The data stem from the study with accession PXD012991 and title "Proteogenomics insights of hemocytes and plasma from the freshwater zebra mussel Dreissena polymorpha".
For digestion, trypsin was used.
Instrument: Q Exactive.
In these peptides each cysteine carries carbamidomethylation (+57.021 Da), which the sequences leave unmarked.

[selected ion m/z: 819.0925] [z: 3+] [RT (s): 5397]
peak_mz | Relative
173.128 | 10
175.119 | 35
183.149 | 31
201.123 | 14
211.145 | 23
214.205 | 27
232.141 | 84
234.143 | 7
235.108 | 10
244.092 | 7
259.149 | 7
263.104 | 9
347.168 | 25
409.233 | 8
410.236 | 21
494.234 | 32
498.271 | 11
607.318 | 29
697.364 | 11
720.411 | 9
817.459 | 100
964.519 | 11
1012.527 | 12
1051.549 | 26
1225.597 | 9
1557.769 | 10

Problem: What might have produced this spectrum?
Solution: ISFPAIQAAPSFSSSFPLIFN[Deamidated]GR 0.99

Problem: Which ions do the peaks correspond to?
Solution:
* 175.119 = y(1)
* 232.141 = y(2)
* 347.168 = y(3)
* 494.234 = y(4)
* 607.318 = y(5)
* 720.411 = y(6)
* 817.459 = y(7)
* 409.233 = y(7)++
* 964.519 = y(8)
* 1051.549 = y(9)
* 1225.597 = y(11)
* 201.123 = b(2)
* 498.271 = b(5)-H2O
* 173.128 = a(2)
* 183.149 = int PL-CO
* 211.145 = int PL
* 235.108 = int SF
* 263.104 = int FN[Deamidated]
* 410.236 = int PAIQ

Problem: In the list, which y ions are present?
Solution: y1, y2, y3, y4, y5, y6, y7, y8, y9 and y11.

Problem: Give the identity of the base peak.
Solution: Ion y(7) is the peak at m/z 817.459: the last 7 residues (PLIFNGR), charge 1+.